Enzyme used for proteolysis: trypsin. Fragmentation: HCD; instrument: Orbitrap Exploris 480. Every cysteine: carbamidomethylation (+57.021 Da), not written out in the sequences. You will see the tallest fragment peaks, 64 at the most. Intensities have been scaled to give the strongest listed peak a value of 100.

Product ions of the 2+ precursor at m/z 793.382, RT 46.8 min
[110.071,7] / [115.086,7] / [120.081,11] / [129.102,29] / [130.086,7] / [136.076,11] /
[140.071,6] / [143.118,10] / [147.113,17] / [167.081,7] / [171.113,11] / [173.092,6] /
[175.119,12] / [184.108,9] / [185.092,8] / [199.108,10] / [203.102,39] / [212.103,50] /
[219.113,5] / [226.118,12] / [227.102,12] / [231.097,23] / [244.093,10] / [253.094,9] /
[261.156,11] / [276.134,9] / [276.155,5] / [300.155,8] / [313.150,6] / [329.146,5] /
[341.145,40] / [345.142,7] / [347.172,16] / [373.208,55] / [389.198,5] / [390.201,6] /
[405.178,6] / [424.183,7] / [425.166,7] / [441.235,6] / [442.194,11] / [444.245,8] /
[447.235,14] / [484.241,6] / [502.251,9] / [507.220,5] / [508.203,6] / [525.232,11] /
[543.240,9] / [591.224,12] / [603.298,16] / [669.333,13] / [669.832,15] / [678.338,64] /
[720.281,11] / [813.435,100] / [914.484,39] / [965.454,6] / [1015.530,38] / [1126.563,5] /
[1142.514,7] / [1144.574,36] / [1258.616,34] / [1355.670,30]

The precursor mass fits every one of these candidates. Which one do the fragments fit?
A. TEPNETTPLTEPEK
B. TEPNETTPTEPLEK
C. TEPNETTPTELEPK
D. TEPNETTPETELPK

TEPNETTPLTEPEK, option A. Matching the b and y ions to the spectrum gives 14 for A, 11 for B, 11 for C and 10 for D.

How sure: almost certain
Interpreted peaks: 129.102 (y1-H2O), 130.086 (y1-NH3), 147.113 (y1), 171.113 (internal TP-CO), 184.108 (internal PN-CO), 199.108 (internal TP), 203.102 (a2), 212.103 (internal PN), 227.102 (internal EP), 231.097 (b2), 244.093 (internal NE), 276.155 (y2), 300.155 (a3), 341.145 (internal EPN), 345.142 (internal NET), 373.208 (y3), 424.183 (b4-H2O), 425.166 (b4-NH3), 441.235 (internal PLTE), 442.194 (b4), 484.241 (y4-H2O), 502.251 (y4), 543.240 (internal PNETT), 603.298 (y5), 669.333 (y12-H2O++), 669.832 (y12-H2O++ isotope), 678.338 (y12++), 813.435 (y7), 914.484 (y8), 965.454 (b9-H2O), 1015.530 (y9), 1126.563 (y10-H2O), 1144.574 (y10), 1258.616 (y11), 1355.670 (y12)